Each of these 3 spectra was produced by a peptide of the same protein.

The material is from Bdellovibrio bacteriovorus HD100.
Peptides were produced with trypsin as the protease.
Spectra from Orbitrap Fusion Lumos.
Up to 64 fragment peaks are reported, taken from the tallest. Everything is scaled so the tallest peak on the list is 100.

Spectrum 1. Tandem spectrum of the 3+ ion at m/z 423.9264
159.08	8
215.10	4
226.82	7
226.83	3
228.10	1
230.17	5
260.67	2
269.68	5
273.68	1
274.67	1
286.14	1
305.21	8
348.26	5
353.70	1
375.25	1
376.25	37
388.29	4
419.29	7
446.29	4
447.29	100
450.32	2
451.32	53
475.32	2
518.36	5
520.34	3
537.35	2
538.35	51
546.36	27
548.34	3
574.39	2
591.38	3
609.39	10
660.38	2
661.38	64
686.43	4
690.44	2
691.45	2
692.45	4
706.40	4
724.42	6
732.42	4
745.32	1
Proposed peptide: [TMTpro]-AAVDASK[TMTpro] (confident, 99%)
Fragment assignments: 159.08: int(AS); 215.10: int(VD); 260.67: y2-H2O^2; 269.68: y2^2; 286.14: int(AVD); 305.21: whole tag; 348.26: a1; 353.70: y4-H2O^2; 376.25: b1; 419.29: a2; 447.29: b2; 451.32: y1; 518.36: a3; 520.34: y2-H2O; 538.35: y2; 546.36: b3; 591.38: y3-H2O; 609.39: y3; 661.38: b4; 706.40: y4-H2O; 724.42: y4; 732.42: b5

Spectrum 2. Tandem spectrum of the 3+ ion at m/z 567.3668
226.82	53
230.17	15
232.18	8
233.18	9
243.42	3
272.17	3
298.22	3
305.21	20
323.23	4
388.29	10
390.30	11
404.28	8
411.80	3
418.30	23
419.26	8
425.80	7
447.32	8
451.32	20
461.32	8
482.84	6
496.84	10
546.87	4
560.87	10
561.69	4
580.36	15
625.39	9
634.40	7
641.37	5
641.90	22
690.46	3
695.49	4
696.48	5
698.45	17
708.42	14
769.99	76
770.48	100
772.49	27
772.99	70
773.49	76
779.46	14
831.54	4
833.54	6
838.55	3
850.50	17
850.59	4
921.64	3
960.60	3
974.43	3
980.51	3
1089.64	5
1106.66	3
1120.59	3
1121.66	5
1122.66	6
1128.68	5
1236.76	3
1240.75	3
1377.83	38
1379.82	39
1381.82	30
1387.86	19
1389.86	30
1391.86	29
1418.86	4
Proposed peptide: [TMTpro]-IK[TMTpro]AAQEK[TMTpro] (confident, 99%)
Fragment assignments: 305.21: whole tag; 390.30: a1; 418.30: b1; 425.80: b2^2; 451.32: y1; 461.32: b3^2; 496.84: b4^2; 560.87: b5^2; 561.69: parent-NH3^3; 580.36: y2; 625.39: b6^2; 641.90: y6^2; 708.42: y3; 779.46: y4; 850.50: y5; 921.64: b3

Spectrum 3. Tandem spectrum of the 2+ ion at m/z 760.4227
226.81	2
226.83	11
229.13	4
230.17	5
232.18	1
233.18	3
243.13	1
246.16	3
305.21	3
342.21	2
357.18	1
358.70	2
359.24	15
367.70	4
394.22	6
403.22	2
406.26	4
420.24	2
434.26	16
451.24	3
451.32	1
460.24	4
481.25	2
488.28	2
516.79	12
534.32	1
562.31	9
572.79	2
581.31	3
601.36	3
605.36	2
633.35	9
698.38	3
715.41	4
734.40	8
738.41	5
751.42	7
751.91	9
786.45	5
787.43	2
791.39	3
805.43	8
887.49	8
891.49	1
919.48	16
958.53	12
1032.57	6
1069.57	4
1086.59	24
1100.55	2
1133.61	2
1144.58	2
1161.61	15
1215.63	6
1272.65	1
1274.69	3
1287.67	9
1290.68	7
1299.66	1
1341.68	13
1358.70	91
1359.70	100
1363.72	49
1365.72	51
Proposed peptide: [TMTpro]-EQATANLEIAR (confident, 99%)
Fragment assignments: 229.13: y2-NH3; 246.16: y2; 305.21: whole tag; 342.21: y3-NH3; 357.18: int(NLE); 359.24: y3; 406.26: a1; 434.26: b1; 488.28: y4; 534.32: a2; 562.31: b2; 601.36: y5; 605.36: a3; 633.35: b3; 698.38: y6-NH3; 715.41: y6; 734.40: b4; 751.42: parent-H2O^2; 751.91: parent-NH3^2; 786.45: y7; 787.43: b5-H2O; 805.43: b5; 887.49: y8; 891.49: a6; 919.48: b6; 958.53: y9; 1032.57: b7; 1069.57: y10-NH3; 1086.59: y10; 1133.61: a8; 1144.58: b8-NH3; 1161.61: b8; 1274.69: b9

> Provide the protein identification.
Uncharacterized protein (Bd2697, Q6MJS2).

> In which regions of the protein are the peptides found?
IKAAQEK (130-136), AAVDASK (262-268), EQATANLEIAR (312-322).

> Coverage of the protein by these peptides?
25 of 407 amino acid residues (6%).